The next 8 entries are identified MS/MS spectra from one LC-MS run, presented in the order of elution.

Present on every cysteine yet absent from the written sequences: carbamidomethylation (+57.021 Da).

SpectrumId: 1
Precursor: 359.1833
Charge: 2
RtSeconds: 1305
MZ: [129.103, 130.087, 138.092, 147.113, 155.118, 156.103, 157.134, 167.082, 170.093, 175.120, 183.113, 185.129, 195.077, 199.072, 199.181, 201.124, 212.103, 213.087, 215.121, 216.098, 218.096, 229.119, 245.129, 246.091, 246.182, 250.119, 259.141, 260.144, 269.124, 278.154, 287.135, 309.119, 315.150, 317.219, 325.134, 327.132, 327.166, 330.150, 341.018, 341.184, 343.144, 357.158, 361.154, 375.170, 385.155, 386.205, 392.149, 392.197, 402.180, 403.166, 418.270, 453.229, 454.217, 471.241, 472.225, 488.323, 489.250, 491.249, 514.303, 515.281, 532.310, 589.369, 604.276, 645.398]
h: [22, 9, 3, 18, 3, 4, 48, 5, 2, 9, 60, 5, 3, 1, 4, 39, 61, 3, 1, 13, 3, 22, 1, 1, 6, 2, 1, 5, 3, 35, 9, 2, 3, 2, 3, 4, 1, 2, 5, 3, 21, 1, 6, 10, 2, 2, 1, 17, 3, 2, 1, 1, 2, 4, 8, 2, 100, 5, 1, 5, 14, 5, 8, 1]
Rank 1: IDPNMK
Certainty: 0.99
Mods: none | Monoisotopic mass: 716.3527 Da | Explained intensity: 60% | Cleavages seen: 5 of 5 | Protein match: Cytoplasmic dynein 1 light intermediate chain 1 (DYNC1LI1, Q9Y6G9)
Peak assignments:
- 147.113: y1+
- 278.154: y2+
- 392.197: y3+
- 489.250: y4+
- 245.129: y4++
- 604.276: y5+
- 229.119: b2+
- 129.103: y1-H2O+
- 130.087: y1-NH3+
- 260.144: y2-H2O+
- 375.170: y3-NH3+
- 471.241: y4-H2O+
- 472.225: y4-NH3+
- 201.124: a2+
- 212.103: int. PN
- 213.087: int. DP
- 218.096: int. NM-CO
- 246.091: int. NM
- 327.132: int. DPN
- 343.144: int. PNM

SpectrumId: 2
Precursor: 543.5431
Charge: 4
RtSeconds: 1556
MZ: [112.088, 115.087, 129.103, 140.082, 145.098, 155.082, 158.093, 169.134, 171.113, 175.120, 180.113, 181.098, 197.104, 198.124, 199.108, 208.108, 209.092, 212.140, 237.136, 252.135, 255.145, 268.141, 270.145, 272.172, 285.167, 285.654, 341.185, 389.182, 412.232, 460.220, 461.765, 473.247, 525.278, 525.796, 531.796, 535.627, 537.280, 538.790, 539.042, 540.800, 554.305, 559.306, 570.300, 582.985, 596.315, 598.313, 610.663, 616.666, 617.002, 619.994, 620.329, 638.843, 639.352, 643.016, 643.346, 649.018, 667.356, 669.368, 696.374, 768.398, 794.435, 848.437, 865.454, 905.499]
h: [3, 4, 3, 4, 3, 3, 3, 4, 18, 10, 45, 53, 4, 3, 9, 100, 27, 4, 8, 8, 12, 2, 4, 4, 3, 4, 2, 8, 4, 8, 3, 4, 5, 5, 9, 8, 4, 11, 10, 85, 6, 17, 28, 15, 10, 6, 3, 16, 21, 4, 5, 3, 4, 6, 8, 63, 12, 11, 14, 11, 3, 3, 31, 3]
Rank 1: QPPTAAGRPVDASPRVPGGSPR with an M+1 precursor
Certainty: 0.90
Mods: none | Monoisotopic mass: 2169.1403 Da | Explained intensity: 78% | Cleavages seen: 14 of 21 | Protein match: Cytoplasmic dynein 1 light intermediate chain 1 (DYNC1LI1, Q9Y6G9)
Peak assignments:
- 175.120: y1+
- 272.172: y2+
- 473.247: y5+
- 570.300: y6+
- 285.654: y6++
- 669.368: y7+
- 461.765: y9++
- 540.800: y11++
- 598.313: y12++
- 696.374: y14++
- 535.627: y16+++
- 559.306: y17+++
- 582.985: y18+++
- 616.666: y19+++
- 649.018: y20+++
- 158.093: y1-NH3+
- 255.145: y2-NH3+
- 905.499: y9-NH3+
- 531.796: y11-H2O++
- 638.843: y13-H2O++
- 865.454: y18-NH3++
- 208.108: b2-H2O+
- 209.092: b2-NH3+
- 198.124: a2+
- 538.790: precursor-H2O++++
- 539.042: precursor-NH3++++
- 155.082: int. PG
- 171.113: int. PT-CO
- 181.098: int. PT-H2O
- 199.108: int. PT
- 252.135: int. PTA-H2O
- 270.145: int. PTA
- 285.167: int. AGR
- 341.185: int. PTAA
- 412.232: int. ASPR
- 554.305: int. PTAAGR
- 112.088: immonium R-NH3
- 617.002: y19+++ iso1

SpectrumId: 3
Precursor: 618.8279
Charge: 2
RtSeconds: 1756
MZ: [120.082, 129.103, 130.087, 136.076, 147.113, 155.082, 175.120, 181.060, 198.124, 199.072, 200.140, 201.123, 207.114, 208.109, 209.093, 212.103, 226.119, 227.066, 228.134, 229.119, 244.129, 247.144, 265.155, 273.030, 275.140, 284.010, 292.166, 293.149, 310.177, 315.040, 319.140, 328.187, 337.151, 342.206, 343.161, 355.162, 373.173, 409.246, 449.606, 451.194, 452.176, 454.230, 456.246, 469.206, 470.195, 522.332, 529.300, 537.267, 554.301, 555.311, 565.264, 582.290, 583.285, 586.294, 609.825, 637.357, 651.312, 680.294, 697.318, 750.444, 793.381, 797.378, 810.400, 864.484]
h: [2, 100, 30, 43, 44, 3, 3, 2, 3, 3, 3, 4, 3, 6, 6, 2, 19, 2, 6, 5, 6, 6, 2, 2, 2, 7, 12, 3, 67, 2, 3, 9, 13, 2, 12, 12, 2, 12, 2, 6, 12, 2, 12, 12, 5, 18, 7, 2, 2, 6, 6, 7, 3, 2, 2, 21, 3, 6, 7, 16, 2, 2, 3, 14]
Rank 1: EN(+0.98)KNIDLVYK
Certainty: 0.99
Mods: deamidation on N2 | Monoisotopic mass: 1235.6398 Da | Explained intensity: 76% | Cleavages seen: 7 of 9 | Protein match: Cytoplasmic dynein 1 light intermediate chain 1 (DYNC1LI1, Q9Y6G9)
Peak assignments:
- 147.113: y1+
- 310.177: y2+
- 409.246: y3+
- 522.332: y4+
- 637.357: y5+
- 750.444: y6+
- 864.484: y7+
- 373.173: b3+
- 129.103: y1-H2O+
- 130.087: y1-NH3+
- 292.166: y2-H2O+
- 293.149: y2-NH3+
- 227.066: b2-H2O+
- 355.162: b3-H2O+
- 469.206: b4-H2O+
- 582.290: b5-H2O+
- 697.318: b6-H2O+
- 810.400: b7-H2O+
- 537.267: b9-NH3++
- 609.825: precursor-H2O++
- 200.140: int. NI-CO
- 201.123: int. ID-CO
- 228.134: int. NI
- 229.119: int. ID
- 244.129: int. N(+0.98)K
- 328.187: int. DLV
- 342.206: int. IDL
- 343.161: int. NID
- 456.246: int. NIDL
- 136.076: immonium Y

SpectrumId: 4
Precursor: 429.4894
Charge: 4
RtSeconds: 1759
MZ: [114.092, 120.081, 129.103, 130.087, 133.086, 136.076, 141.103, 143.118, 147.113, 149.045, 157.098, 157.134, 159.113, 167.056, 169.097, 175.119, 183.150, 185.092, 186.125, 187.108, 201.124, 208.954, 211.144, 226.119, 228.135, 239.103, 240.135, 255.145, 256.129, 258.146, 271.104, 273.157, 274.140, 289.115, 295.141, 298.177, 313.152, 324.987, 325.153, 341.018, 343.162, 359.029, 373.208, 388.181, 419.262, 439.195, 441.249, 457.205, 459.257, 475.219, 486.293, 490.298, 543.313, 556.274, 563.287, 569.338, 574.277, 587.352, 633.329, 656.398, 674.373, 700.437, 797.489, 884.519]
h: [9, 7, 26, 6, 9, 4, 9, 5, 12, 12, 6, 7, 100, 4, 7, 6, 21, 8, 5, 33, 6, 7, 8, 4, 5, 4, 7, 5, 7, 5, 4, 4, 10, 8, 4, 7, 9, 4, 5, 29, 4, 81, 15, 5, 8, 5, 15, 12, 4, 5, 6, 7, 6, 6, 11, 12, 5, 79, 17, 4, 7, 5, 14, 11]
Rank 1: SVSSNVASVSPIPAGSKK
Certainty: 0.99
Mods: none | Monoisotopic mass: 1713.9261 Da | Explained intensity: 61% | Cleavages seen: 10 of 17 | Protein match: Cytoplasmic dynein 1 light intermediate chain 1 (DYNC1LI1, Q9Y6G9)
Peak assignments:
- 147.113: y1+
- 419.262: y4+
- 490.298: y5+
- 587.352: y6+
- 700.437: y7+
- 797.489: y8+
- 884.519: y9+
- 187.108: b2+
- 274.140: b3+
- 475.219: b5+
- 129.103: y1-H2O+
- 130.087: y1-NH3+
- 569.338: y6-H2O+
- 169.097: b2-H2O+
- 256.129: b3-H2O+
- 343.162: b4-H2O+
- 457.205: b5-H2O+
- 556.274: b6-H2O+
- 159.113: a2+
- 157.098: int. SP-CO
- 183.150: int. PI-CO
- 185.092: int. SP
- 211.144: int. PI
- 226.119: int. PAG
- 240.135: int. VAS-H2O
- 255.145: int. GSK-H2O
- 258.146: int. VAS
- 271.104: int. SSN-H2O
- 273.157: int. GSK
- 289.115: int. SSN
- 298.177: int. SPI
- 313.152: int. PAGS
- 388.181: int. VSSN
- 441.249: int. PAGSK

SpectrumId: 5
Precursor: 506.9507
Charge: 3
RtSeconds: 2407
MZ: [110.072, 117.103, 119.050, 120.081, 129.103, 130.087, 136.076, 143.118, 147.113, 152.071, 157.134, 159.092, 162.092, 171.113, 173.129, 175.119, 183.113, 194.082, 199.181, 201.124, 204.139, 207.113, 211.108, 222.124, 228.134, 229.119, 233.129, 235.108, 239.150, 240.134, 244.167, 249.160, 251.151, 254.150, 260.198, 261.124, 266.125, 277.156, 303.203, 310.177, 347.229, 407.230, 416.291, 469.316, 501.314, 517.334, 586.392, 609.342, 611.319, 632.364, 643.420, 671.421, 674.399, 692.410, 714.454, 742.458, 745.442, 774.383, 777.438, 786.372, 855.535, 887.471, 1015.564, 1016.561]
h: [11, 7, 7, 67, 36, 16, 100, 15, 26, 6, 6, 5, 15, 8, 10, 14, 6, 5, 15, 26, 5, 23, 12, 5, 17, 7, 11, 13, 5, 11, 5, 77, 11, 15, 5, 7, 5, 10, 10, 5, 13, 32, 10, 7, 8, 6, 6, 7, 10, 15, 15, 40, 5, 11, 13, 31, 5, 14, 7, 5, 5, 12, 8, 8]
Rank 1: YIVQKLYGFPYK
Certainty: 0.99
Mods: none | Monoisotopic mass: 1517.8282 Da | Explained intensity: 49% | Cleavages seen: 8 of 11 | Protein match: Cytoplasmic dynein 1 light intermediate chain 1 (DYNC1LI1, Q9Y6G9)
Peak assignments:
- 147.113: y1+
- 310.177: y2+
- 407.230: y3+
- 611.319: y5+
- 774.383: y6+
- 887.471: y7+
- 1015.564: y8+
- 277.156: b2+
- 129.103: y1-H2O+
- 130.087: y1-NH3+
- 249.160: a2+
- 228.134: int. VQ
- 233.129: int. PY-CO
- 261.124: int. PY
- 469.316: int. IVQK
- 120.081: immonium F
- 136.076: immonium Y
- 1016.561: y8+ iso1

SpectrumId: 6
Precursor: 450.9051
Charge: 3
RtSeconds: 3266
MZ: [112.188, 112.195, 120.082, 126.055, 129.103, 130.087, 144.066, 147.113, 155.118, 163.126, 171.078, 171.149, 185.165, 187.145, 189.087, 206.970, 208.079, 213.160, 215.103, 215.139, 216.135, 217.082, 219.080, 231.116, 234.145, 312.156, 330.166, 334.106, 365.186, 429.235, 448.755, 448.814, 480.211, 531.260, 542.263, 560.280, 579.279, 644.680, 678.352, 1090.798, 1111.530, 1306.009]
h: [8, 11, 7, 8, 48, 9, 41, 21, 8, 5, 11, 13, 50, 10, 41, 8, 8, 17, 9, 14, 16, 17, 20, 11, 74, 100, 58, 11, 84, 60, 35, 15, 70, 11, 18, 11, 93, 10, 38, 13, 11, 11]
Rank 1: DTLVMLVVDMSK
Certainty: 0.99
Mods: none | Monoisotopic mass: 1349.6935 Da | Explained intensity: 79% | Cleavages seen: 10 of 11 | Protein match: Cytoplasmic dynein 1 light intermediate chain 1 (DYNC1LI1, Q9Y6G9)
Peak assignments:
- 147.113: y1+
- 234.145: y2+
- 365.186: y3+
- 480.211: y4+
- 579.279: y5+
- 678.352: y6+
- 217.082: b2+
- 330.166: b3+
- 429.235: b4+
- 560.280: b5+
- 129.103: y1-H2O+
- 130.087: y1-NH3+
- 216.135: y2-H2O+
- 312.156: b3-H2O+
- 542.263: b5-H2O+
- 189.087: a2+
- 185.165: int. LV-CO
- 187.145: int. TL-CO
- 213.160: int. LV
- 215.103: int. VD
- 215.139: int. TL
- 219.080: int. MS
- 231.116: int. VM
- 334.106: int. DMS

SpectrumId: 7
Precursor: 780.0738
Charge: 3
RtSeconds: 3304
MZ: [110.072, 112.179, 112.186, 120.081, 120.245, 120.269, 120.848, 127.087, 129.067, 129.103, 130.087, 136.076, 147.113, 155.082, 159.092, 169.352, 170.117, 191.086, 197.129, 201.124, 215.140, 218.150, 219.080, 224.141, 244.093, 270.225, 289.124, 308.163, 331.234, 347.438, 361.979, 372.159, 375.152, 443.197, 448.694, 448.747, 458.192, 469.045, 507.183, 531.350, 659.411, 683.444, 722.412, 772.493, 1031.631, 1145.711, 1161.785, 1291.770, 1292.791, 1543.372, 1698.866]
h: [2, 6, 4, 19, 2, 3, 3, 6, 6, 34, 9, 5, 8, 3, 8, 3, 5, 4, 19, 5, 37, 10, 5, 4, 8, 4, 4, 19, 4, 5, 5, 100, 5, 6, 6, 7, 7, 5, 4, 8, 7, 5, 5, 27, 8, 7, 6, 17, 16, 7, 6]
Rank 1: EIM(+15.99)AEDDQVFLMKLQSLLAK
Certainty: 0.90
Mods: oxidation on M3 | Monoisotopic mass: 2337.1960 Da | Explained intensity: 61% | Cleavages seen: 8 of 19 | Protein match: Cytoplasmic dynein 1 light intermediate chain 1 (DYNC1LI1, Q9Y6G9)
Peak assignments:
- 147.113: y1+
- 218.150: y2+
- 331.234: y3+
- 531.350: y5+
- 659.411: y6+
- 772.493: y7+
- 1031.631: y9+
- 1291.770: y11+
- 129.103: y1-H2O+
- 130.087: y1-NH3+
- 201.124: y2-NH3+
- 372.159: b3-H2O+
- 443.197: b4-H2O+
- 215.140: a2+
- 191.086: int. M(+15.99)A-CO
- 219.080: int. M(+15.99)A
- 244.093: int. DQ
- 120.081: immonium F

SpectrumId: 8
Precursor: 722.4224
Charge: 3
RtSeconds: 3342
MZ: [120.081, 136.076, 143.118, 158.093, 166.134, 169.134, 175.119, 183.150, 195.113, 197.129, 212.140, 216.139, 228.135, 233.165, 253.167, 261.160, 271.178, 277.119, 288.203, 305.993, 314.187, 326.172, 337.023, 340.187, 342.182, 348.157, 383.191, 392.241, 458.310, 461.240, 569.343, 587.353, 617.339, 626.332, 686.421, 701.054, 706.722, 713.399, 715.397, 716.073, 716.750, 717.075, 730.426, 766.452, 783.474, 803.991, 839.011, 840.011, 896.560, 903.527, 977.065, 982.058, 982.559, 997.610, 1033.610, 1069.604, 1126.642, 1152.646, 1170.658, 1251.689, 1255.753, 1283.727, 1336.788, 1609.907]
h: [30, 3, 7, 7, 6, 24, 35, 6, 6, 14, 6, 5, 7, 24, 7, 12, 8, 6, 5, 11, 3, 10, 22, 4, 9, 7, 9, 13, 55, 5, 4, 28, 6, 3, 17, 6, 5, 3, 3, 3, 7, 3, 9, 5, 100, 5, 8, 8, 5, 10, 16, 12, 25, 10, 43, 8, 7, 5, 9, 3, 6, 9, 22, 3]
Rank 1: (+42.01)-GIFEALRPLETLPVEGLIR
Certainty: 0.90
Mods: acetylation on the N-terminus | Monoisotopic mass: 2164.2256 Da | Explained intensity: 72% | Cleavages seen: 14 of 18 | Protein match: Cytoplasmic dynein 1 heavy chain 1 (DYNC1H1, Q14204)
Peak assignments:
- 175.119: y1+
- 288.203: y2+
- 458.310: y4+
- 587.353: y5+
- 686.421: y6+
- 783.474: y7+
- 392.241: y7++
- 896.560: y8+
- 997.610: y9+
- 1126.642: y10+
- 1336.788: y12+
- 839.011: y15++
- 903.527: y16++
- 977.065: y17++
- 1033.610: y18++
- 158.093: y1-NH3+
- 271.178: y2-NH3+
- 569.343: y5-H2O+
- 766.452: y7-NH3+
- 195.113: b2-H2O+
- 342.182: b3-H2O+
- 169.134: int. PV-CO
- 197.129: int. PV
- 233.165: int. IF-CO
- 261.160: int. IF
- 277.119: int. FE
- 326.172: int. PVE
- 340.187: int. PLE
- 348.157: int. FEA
- 383.191: int. PVEG
- 461.240: int. IFEA
- 120.081: immonium F

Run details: The biological source of the sample is Homo sapiens. Enzyme: trypsin. Fragmentation | HCD.